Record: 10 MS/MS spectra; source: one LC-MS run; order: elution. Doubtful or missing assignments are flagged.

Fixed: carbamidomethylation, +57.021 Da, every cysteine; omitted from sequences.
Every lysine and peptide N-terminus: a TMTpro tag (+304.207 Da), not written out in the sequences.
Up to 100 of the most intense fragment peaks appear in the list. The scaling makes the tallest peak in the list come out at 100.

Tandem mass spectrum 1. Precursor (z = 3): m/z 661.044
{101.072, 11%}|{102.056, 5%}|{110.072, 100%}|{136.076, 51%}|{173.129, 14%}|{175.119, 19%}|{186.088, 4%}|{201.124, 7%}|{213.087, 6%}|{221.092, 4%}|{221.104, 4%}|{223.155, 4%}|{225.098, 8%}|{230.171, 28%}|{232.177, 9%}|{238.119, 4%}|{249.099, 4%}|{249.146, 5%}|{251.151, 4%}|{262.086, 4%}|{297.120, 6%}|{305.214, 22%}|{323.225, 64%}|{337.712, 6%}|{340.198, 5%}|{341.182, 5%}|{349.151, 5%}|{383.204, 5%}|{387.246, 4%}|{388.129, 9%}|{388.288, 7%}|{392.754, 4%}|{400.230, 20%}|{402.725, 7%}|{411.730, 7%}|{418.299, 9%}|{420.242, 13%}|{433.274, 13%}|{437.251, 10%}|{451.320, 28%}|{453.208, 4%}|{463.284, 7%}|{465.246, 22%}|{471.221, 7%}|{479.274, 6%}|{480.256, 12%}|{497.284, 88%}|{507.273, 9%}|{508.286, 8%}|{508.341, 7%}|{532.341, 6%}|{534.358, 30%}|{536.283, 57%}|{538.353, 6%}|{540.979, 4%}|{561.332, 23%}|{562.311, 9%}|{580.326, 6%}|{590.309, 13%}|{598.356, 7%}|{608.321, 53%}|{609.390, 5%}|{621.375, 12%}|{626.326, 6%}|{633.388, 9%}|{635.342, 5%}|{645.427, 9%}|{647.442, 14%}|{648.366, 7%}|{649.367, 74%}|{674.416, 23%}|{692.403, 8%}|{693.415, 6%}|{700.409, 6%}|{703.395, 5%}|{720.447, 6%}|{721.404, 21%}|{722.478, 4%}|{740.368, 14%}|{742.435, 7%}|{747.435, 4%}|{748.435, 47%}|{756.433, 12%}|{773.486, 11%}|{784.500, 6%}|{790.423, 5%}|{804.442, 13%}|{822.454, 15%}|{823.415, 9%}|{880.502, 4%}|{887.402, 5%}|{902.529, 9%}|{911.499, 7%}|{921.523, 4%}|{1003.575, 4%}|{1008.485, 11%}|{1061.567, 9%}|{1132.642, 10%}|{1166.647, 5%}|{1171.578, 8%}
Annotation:
ion	m/z
y1	451.320
y2	598.356
b1	433.274
b2	561.332
b3	674.416
b4	773.486
b5	902.529
b6	1003.575
b8^2+	635.342
y2-CH4SO	534.358
y3-CH4SO	647.442
y4-CH4SO	784.500
y6-NH3	1061.567
immonium Q	101.072
immonium E	102.056
immonium H	110.072
intact tag	305.214
Possible peptides:
#1 QQIVETEHLM(ox)K at M+1, fairly high, 95%
Modified residues: oxidation on M10 | Bond coverage: 9 of 10 | Order not fixed by the main ion series: E7-H8

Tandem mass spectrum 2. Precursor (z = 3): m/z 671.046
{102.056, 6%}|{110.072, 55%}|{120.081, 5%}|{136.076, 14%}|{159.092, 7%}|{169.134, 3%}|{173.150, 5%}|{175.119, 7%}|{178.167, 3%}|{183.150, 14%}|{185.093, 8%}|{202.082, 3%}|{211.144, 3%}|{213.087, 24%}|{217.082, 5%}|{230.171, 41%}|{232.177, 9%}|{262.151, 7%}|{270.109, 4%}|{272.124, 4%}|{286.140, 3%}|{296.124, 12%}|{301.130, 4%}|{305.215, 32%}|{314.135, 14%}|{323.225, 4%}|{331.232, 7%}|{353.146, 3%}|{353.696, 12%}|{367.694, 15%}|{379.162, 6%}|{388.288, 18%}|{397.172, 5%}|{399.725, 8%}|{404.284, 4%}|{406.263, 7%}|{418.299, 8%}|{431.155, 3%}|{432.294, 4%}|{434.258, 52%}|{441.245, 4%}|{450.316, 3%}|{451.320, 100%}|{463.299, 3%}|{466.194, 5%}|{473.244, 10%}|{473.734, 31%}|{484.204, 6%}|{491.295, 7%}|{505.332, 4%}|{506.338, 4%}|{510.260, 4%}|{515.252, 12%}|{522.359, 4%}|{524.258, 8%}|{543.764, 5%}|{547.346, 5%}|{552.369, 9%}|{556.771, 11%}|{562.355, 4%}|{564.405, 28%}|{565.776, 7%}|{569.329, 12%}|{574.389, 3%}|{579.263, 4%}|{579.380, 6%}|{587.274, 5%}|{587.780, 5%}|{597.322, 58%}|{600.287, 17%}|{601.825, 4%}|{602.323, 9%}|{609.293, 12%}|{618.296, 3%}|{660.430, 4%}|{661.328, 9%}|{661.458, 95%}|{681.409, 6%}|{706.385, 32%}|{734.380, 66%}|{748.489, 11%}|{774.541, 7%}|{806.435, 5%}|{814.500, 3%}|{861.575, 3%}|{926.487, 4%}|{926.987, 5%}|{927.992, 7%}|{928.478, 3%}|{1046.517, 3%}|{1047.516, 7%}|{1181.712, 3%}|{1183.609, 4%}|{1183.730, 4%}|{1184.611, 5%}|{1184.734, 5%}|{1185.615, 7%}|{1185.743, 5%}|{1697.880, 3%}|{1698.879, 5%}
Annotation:
ion	m/z
y1	451.320
y2	564.405
y3	661.458
y3^2+	331.232
y4	774.541
y5	861.575
b1	434.258
b2	597.322
b3	734.380
b3^2+	367.694
b5^2+	473.734
b6	1047.516
b6^2+	524.258
b8^2+	618.296
b6-H2O^2+	515.252
b7-H2O^2+	565.776
b8-H2O^2+	609.293
a1	406.263
a2	569.329
a3	706.385
int. LP-CO	183.150
int. PD-CO	185.093
int. LP	211.144
int. PD	213.087
int. DT	217.082
int. PDT-H2O	296.124
int. YH	301.130
int. PDT	314.135
immonium E	102.056
immonium H	110.072
immonium Y	136.076
intact tag	305.215
Possible peptides:
#1 EYHPDTTSLPLK at M+2, high, 99%
Modified residues: only the fixed ones | Bond coverage: 10 of 11 | Order not fixed by the main ion series: P4-D5

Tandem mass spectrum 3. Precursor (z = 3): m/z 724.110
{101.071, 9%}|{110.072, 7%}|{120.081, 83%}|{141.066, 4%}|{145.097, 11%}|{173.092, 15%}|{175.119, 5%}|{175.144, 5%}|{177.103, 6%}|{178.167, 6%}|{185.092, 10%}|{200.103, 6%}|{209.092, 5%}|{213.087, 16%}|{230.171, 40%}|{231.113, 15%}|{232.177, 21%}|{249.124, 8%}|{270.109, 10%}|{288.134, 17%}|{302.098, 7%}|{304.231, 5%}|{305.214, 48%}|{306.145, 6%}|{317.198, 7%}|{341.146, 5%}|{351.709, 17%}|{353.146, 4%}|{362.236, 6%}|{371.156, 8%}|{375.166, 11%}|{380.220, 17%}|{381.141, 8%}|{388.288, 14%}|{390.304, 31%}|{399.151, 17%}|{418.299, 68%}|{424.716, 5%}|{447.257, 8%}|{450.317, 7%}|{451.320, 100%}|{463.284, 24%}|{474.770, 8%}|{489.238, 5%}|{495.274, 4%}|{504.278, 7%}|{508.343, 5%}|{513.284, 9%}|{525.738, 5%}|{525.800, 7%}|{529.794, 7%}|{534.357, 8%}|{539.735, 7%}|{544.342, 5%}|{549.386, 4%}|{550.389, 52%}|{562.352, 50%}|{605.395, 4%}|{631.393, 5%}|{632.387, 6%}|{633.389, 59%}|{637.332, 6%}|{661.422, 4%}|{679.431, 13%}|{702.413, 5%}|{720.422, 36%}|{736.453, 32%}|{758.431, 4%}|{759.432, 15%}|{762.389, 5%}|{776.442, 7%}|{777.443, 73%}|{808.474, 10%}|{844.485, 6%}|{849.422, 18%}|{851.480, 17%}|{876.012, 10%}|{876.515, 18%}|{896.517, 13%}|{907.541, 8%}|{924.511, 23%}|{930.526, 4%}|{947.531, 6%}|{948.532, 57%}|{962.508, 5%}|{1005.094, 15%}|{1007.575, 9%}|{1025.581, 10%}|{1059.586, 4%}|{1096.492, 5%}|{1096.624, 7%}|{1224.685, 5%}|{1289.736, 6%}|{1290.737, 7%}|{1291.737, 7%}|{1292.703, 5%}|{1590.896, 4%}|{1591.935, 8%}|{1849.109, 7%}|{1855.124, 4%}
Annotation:
ion	m/z
y1	451.320
y2	550.389
y3	679.431
y4	808.474
y5	907.541
y10^2+	876.012
b1	418.299
b4	758.431
b6^2+	631.393
y3-H2O	661.422
a1	390.304
int. PEN	341.146
int. PENAK	844.485
intact tag	305.214
b4 isotope	759.432
y10^2+ isotope	876.515
Possible peptides:
#1 LPENAKVEEVK at M+2, high, 98%
Modified residues: only the fixed ones | Bond coverage: 7 of 10 | Order not fixed by the main ion series: P2-N4, A5-K6

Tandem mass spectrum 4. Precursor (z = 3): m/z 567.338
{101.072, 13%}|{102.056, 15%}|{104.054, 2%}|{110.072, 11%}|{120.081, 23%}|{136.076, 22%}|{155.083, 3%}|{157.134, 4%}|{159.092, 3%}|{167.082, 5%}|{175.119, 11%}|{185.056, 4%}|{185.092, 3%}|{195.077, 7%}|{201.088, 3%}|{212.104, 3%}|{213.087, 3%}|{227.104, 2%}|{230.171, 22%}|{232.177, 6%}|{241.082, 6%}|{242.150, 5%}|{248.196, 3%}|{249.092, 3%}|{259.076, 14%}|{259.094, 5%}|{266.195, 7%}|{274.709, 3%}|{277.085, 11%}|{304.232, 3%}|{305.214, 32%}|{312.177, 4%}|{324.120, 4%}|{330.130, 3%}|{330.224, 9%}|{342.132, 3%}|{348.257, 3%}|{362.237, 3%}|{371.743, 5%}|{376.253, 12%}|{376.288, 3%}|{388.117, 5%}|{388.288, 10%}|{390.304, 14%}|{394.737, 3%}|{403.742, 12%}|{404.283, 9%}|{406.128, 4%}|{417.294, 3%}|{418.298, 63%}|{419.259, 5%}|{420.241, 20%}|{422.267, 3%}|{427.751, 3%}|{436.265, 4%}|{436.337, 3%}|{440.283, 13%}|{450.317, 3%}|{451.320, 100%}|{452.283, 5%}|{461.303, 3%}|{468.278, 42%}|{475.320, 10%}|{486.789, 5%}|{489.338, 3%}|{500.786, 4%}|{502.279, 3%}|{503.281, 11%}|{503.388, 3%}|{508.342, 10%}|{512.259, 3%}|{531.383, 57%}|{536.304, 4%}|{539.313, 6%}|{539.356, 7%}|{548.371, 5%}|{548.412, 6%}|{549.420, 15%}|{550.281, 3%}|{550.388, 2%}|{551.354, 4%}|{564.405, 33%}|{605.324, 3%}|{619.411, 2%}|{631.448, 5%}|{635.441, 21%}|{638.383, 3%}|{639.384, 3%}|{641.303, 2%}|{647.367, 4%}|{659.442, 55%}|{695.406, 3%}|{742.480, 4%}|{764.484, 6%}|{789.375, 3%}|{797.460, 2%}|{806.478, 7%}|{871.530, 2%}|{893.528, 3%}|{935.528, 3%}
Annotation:
ion	m/z
y1	451.320
y2	564.405
y3	635.441
y4	764.484
y5	893.528
b1	418.298
b2	531.383
b3	659.442
b4	806.478
b5	935.528
b4-CH4SO	742.480
a1	390.304
a2	503.388
a3	631.448
int. EEA	330.130
int. M(ox)EE-H2O	388.117
int. M(ox)EE	406.128
immonium Q	101.072
immonium E	102.056
immonium M	104.054
intact tag	305.214
Possible peptides:
#1 ILQM(ox)EEAIK at M+1, high, 99%
Modified residues: oxidation on M4 | Bond coverage: 8 of 8 | Order not fixed by the main ion series: none

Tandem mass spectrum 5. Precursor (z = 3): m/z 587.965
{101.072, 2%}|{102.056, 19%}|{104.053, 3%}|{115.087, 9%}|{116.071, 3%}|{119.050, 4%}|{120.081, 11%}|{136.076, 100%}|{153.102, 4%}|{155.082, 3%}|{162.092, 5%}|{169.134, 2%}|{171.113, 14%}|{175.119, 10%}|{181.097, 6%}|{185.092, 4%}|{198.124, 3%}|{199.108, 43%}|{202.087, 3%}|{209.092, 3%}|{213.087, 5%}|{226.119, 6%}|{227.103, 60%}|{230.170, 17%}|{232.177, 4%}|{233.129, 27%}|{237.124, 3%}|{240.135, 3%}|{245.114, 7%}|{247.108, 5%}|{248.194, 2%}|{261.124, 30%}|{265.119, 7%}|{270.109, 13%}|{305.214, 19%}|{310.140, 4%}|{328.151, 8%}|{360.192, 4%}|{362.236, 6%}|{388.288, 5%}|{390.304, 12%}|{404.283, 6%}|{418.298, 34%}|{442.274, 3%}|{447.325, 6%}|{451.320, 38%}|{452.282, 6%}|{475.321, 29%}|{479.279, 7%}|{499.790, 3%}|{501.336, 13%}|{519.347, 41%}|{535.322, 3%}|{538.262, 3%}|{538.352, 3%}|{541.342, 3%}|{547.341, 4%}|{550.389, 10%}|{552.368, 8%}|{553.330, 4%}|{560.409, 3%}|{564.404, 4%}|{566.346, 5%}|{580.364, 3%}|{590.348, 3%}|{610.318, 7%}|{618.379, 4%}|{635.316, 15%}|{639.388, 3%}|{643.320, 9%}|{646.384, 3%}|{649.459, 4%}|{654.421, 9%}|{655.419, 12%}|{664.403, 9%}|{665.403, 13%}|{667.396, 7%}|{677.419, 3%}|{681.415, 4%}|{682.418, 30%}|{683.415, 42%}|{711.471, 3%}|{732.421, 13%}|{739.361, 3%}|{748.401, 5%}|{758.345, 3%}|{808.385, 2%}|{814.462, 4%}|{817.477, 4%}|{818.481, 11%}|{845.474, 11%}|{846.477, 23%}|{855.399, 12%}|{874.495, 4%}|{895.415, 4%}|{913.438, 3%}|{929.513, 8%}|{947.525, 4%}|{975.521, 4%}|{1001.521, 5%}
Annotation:
ion	m/z
y1	175.119
y3^2+	226.119
y4	538.262
y5	635.316
y6	748.401
b2	479.279
b3	610.318
b4	739.361
y4-NH3^2+	261.124
b5-H2O	808.385
b6-H2O	895.415
immonium E	102.056
immonium M	104.053
immonium F	120.081
intact tag	305.214
Possible peptides:
#1 SSMESSVIPSFER at M+2, medium, 80%

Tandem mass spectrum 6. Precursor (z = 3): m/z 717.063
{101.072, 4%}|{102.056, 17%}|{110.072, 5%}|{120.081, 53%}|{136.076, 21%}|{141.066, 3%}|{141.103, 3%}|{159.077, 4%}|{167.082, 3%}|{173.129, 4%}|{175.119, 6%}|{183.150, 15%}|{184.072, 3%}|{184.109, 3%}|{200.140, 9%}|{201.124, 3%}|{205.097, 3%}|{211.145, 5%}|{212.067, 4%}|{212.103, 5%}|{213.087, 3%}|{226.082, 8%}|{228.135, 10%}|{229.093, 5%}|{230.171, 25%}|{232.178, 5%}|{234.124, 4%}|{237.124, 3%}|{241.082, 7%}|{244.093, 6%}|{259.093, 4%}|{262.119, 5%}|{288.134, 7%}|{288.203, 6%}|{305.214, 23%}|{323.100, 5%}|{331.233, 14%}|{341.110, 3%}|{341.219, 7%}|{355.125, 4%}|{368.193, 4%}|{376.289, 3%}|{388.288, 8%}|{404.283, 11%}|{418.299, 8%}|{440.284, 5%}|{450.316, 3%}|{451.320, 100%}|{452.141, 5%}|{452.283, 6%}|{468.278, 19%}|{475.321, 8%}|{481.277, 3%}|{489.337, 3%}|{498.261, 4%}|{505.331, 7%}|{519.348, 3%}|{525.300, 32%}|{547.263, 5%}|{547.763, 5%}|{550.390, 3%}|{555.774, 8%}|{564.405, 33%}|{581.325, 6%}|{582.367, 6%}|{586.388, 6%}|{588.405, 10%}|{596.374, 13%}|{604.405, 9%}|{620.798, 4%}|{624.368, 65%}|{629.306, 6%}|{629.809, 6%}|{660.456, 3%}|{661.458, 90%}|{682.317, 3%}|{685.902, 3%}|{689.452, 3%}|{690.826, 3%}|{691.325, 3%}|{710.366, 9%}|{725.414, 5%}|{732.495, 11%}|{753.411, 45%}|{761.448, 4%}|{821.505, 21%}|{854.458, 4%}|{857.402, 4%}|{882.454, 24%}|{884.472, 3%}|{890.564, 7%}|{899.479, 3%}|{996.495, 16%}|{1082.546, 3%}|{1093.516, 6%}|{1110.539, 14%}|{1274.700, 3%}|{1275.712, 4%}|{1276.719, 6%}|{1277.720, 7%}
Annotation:
ion	m/z
y1	451.320
y2	564.405
y3	661.458
y3^2+	331.233
y4	732.495
y6	890.564
b1	468.278
b2	525.300
b3	624.368
b4	753.411
b5	882.454
b6	996.495
b7	1110.539
b7-NH3	1093.516
a1	440.284
a3	596.374
a4	725.414
a5	854.458
a7	1082.546
int. GT-H2O	141.066
int. GT	159.077
int. PL-CO	183.150
int. FG	205.097
int. PL	211.145
int. EN-H2O	226.082
int. NN	229.093
int. NF-CO	234.124
int. EE-H2O	241.082
int. EN	244.093
int. EE	259.093
int. NF	262.119
immonium E	102.056
immonium F	120.081
immonium Y	136.076
intact tag	305.214
Possible peptides:
#1 YGVEENNFGTAPLK at M+2, high, 99%
Modified residues: only the fixed ones | Bond coverage: 12 of 13 | Order not fixed by the main ion series: G9-T10

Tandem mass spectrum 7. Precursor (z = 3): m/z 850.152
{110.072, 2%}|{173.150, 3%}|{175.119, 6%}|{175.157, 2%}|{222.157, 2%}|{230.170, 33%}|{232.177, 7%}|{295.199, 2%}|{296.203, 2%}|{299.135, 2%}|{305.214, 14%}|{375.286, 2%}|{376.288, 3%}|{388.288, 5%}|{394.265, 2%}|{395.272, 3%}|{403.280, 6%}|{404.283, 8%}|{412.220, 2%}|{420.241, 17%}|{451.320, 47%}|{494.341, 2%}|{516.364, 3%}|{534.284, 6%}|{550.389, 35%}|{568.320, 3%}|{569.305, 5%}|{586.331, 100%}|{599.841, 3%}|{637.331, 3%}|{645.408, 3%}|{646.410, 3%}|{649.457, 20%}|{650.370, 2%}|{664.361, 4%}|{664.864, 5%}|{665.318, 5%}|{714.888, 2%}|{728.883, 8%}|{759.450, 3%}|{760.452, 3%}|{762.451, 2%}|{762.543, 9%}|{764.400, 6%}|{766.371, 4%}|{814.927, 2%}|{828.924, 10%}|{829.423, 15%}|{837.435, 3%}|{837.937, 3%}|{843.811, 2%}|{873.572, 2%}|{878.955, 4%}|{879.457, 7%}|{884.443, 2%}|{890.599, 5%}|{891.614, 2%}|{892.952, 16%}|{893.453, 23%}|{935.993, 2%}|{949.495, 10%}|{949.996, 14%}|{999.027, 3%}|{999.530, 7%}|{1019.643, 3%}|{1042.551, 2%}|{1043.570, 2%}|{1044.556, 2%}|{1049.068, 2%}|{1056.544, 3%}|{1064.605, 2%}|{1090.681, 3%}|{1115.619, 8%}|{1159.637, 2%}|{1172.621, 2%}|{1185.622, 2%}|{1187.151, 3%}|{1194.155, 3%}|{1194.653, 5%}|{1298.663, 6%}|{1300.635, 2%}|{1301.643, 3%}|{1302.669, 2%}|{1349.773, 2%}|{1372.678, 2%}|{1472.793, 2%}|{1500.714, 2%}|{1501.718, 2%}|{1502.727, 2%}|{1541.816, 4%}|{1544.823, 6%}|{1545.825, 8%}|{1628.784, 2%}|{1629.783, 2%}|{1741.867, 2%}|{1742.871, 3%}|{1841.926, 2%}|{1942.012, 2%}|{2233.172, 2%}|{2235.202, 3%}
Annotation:
ion	m/z
y1	451.320
y2	550.389
y3	649.457
y4	762.543
y5	890.599
y6	1019.643
y7	1090.681
b1	420.241
b2	534.284
b4	766.371
b5^2+	599.841
b6^2+	664.361
b7^2+	728.883
b8^2+	764.400
b9^2+	828.924
b10^2+	892.952
b11^2+	949.495
b12^2+	999.027
y5-NH3	873.572
b10-NH3^2+	884.443
a3	637.331
prec-NH3^3+	843.811
intact tag	305.214
b6^2+ isotope	664.864
b9^2+ isotope	829.423
b10^2+ isotope	893.453
b11^2+ isotope	949.996
b12^2+ isotope	999.530
Possible peptides:
#1 DNMTKEEAEQLVVK at M+2, high, 99%
Modified residues: only the fixed ones | Bond coverage: 12 of 13 | Order not fixed by the main ion series: M3-T4

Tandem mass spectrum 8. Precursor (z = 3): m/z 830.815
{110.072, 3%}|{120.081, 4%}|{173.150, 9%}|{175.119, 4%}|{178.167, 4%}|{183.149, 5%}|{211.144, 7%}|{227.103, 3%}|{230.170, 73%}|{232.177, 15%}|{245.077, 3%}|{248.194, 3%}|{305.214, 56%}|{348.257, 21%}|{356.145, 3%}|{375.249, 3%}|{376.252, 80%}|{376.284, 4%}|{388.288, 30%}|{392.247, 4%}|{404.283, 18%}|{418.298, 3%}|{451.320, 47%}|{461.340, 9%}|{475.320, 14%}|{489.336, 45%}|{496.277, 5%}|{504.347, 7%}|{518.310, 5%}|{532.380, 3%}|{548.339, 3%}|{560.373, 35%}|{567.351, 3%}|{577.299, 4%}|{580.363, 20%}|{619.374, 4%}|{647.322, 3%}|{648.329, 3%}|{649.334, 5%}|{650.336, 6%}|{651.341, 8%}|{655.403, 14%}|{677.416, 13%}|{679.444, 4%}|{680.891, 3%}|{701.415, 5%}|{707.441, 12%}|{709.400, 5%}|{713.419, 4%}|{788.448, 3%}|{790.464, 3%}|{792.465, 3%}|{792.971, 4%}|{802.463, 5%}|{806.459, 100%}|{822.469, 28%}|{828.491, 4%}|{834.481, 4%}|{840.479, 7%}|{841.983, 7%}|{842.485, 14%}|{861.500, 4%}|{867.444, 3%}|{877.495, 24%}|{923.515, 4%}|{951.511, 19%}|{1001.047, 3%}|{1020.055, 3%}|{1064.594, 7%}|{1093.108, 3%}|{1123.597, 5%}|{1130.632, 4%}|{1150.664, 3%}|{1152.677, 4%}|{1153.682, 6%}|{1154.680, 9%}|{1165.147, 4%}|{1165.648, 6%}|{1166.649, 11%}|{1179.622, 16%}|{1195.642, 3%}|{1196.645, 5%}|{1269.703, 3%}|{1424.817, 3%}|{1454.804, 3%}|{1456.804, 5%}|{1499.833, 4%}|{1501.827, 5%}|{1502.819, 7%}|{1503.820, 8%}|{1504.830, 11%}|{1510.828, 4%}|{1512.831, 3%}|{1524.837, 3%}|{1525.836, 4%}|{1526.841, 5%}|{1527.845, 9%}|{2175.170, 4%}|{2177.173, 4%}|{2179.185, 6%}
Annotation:
ion	m/z
y1	451.320
y2	580.363
y3	709.400
y4	806.459
y5	877.495
y6^2+	655.403
y7	1424.817
b1	376.252
b2	489.336
b3	560.373
b4	707.441
b5	822.469
b6	951.511
b7	1064.594
b8	1179.622
b10^2+	841.983
y4-H2O	788.448
a1	348.257
a2	461.340
a3	532.380
a4	679.444
a6	923.515
int. PE	227.103
int. DE	245.077
int. PEE	356.145
int. KA	504.347
int. DK	548.339
int. DKA	619.374
int. EIDK	790.464
immonium F	120.081
intact tag	305.214
b10^2+ isotope	842.485
Possible peptides:
#1 AIAFDEIDKAPEEK at M+2, high, 99%
Modified residues: only the fixed ones | Bond coverage: 13 of 13 | Order not fixed by the main ion series: none

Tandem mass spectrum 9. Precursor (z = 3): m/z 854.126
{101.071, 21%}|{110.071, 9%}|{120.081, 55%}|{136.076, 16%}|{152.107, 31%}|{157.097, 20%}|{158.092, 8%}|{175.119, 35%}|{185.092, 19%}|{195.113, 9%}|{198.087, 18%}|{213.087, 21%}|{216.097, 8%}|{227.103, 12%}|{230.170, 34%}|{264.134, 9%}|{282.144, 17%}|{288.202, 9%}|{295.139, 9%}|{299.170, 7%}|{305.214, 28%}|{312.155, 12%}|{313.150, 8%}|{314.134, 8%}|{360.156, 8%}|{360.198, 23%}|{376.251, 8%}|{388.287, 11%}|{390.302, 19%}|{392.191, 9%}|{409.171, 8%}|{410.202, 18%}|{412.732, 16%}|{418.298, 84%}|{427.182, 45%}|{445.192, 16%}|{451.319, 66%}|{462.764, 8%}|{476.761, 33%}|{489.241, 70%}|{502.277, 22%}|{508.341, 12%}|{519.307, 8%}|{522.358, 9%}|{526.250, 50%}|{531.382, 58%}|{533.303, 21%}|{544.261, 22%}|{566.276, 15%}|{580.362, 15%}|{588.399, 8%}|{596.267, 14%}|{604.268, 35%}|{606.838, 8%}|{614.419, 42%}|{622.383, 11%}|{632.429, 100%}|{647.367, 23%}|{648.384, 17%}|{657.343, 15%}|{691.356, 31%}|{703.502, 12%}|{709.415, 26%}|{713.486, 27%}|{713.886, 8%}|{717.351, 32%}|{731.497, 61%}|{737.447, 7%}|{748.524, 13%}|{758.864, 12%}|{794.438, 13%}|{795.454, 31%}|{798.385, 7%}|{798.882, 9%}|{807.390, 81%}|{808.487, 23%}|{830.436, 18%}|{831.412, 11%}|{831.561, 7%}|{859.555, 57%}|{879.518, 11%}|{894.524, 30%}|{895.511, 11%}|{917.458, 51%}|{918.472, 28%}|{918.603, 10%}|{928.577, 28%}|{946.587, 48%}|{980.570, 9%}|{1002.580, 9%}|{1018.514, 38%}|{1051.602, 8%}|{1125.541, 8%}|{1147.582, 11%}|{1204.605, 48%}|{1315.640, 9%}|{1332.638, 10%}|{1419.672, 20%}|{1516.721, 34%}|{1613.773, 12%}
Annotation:
ion	m/z
y1	175.119
y3	360.198
y4	489.241
y5	604.268
y6	717.351
y7	830.436
y9	1018.514
y12	1332.638
y13	1419.672
y14	1516.721
y14^2+	758.864
y15	1613.773
y15^2+	807.390
b1	418.298
b2	531.382
b3	632.429
b4	731.497
b5	859.555
b6	946.587
y1-NH3	158.092
y15-H2O^2+	798.385
y15-NH3^2+	798.882
b3-H2O	614.419
b4-H2O	713.486
b6-H2O	928.577
a1	390.302
a4	703.502
a5	831.561
int. SP-CO	157.097
int. SP	185.092
int. PP	195.113
int. QS-H2O	198.087
int. QS	216.097
int. SPP-H2O	264.134
int. SPP	282.144
int. QSP-H2O	295.139
int. QSP	313.150
int. QSPP	410.202
int. PPSQGE	596.267
immonium Q	101.071
intact tag	305.214
Possible peptides:
#1 LLTVQSPPSQGETSLIDEANR at M+1, high, 99%
Modified residues: only the fixed ones | Bond coverage: 16 of 20 | Order not fixed by the main ion series: Q10-E12, T13-S14, A19-N20

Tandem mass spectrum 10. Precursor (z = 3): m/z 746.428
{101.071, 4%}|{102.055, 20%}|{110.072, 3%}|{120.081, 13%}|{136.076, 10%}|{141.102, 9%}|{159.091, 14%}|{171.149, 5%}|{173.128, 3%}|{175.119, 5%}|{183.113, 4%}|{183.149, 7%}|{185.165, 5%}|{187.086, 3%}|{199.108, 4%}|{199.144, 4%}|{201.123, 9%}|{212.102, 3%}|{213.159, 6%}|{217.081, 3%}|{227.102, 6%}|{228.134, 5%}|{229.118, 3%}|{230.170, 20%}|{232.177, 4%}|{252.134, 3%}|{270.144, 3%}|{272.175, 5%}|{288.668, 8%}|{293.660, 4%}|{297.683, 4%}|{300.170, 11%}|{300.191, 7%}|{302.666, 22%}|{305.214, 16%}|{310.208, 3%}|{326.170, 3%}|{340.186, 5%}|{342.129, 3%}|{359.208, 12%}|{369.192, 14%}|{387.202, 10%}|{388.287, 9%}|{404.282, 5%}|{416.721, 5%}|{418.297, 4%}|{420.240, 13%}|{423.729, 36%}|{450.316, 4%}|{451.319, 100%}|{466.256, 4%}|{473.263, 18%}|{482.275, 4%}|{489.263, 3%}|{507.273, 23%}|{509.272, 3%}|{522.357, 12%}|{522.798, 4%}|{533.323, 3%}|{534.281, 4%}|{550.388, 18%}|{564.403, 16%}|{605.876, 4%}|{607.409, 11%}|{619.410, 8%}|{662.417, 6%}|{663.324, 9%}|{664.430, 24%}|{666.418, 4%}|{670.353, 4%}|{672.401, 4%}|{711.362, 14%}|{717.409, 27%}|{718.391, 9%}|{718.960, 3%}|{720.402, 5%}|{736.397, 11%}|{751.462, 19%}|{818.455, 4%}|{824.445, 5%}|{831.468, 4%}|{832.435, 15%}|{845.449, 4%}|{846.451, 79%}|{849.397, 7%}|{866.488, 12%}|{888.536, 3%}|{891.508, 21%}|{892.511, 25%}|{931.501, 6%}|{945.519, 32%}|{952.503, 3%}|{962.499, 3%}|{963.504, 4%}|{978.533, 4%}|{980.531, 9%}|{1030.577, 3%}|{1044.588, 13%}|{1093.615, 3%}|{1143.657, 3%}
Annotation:
ion	m/z
y1	451.319
y2	550.388
y3	607.409
y4	664.430
y5	751.462
y6	866.488
y7	980.531
y8	1093.615
b1	420.240
b2	507.273
b4	717.409
b5	846.451
b6	945.519
b7	1044.588
b8	1143.657
y7-NH3	963.504
b2-H2O	489.263
a5	818.455
int. PLE	340.186
immonium E	102.055
intact tag	305.214
Possible peptides:
#1 DSPLEVVVLNDSGGVK at M+1, high, 99%
Modified residues: only the fixed ones | Bond coverage: 14 of 15 | Order not fixed by the main ion series: P3-L4

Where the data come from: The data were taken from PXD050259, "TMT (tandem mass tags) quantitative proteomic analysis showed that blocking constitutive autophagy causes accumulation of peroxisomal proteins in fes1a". This sample is of Arabidopsis thaliana origin. Sample conditions: material: seedlings; medium: MS solid medium. Proteolytic enzyme: trypsin. The fragmentation method was HCD, and the measurements were made on Q Exactive HF.